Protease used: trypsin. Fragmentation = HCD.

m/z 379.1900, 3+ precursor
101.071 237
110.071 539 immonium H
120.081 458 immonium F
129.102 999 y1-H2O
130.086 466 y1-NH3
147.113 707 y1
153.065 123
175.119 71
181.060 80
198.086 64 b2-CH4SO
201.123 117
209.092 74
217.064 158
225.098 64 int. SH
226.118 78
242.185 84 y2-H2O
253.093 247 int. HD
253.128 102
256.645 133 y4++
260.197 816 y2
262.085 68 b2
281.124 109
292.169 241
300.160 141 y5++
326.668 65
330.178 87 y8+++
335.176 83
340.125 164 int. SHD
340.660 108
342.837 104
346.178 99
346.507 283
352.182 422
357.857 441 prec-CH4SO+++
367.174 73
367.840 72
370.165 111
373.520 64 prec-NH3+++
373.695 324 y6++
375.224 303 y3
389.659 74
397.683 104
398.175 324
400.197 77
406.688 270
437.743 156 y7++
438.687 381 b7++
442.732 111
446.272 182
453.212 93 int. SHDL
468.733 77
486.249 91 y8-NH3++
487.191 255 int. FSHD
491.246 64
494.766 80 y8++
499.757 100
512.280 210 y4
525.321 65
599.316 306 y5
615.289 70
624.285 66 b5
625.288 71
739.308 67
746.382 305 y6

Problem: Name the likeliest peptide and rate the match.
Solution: M(ox)NKFSHDLK
Conf.: 0.99